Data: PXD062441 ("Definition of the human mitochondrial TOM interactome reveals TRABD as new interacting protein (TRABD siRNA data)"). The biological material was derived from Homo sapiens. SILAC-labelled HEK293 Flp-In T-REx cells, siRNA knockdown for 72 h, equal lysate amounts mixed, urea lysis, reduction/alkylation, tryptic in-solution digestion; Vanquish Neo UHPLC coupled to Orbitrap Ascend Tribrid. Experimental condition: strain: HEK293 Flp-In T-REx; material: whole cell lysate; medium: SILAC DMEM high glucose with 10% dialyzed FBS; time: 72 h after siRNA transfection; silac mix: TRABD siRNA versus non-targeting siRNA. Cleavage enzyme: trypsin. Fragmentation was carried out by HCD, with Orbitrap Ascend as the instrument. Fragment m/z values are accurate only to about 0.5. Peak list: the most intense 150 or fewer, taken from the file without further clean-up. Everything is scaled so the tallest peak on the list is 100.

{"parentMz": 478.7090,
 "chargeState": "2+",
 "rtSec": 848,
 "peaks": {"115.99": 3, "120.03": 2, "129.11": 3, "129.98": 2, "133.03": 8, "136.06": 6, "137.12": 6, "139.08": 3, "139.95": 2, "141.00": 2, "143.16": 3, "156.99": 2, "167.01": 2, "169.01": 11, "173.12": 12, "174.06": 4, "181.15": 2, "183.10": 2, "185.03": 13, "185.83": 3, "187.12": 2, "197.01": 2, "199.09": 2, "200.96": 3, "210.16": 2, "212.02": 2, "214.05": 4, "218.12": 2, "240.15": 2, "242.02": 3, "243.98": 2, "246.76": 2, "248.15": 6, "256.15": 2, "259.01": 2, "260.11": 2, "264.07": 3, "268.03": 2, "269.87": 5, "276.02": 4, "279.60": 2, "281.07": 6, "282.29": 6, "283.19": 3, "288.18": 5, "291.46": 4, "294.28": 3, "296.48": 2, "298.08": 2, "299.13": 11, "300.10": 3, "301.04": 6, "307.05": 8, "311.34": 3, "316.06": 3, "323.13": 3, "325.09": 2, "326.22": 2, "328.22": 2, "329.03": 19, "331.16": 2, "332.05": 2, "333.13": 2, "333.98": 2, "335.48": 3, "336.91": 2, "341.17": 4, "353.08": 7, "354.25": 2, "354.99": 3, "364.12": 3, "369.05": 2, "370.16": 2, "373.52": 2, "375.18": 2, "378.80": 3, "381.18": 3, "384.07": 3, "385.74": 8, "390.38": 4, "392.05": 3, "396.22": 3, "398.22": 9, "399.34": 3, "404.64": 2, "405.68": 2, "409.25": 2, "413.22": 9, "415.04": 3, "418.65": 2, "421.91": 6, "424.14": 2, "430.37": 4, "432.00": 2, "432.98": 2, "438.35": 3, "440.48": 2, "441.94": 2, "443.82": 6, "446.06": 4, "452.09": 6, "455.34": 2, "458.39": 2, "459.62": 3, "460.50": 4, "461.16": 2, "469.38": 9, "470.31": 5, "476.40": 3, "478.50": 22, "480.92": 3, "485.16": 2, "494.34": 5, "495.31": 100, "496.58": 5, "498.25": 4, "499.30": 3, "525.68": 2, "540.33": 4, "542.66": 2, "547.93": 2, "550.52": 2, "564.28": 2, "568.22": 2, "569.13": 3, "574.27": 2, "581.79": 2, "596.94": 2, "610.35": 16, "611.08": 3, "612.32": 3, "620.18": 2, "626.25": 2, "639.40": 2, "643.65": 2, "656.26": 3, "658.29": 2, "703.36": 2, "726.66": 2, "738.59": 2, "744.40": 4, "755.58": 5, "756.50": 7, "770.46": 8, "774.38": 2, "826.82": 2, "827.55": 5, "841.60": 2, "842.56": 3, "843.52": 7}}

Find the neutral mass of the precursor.
The calculation (m/z − 1.00728) × 2 returns 955.403 Da.

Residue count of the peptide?
8 residues in total.

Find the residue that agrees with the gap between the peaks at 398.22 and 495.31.
Here the gap is 97.09, a match for proline (P) with its residue mass of 97.05.

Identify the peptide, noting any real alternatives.
EGC(cam)DPVNR(+10), probability 0.99

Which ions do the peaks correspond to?
y1 185.03; y2 299.13; y3 398.22; y4 495.31; y5 610.35; y6 770.46; b6 658.29; b2-H2O 169.01; b3-H2O 329.03; y3 iso1 399.34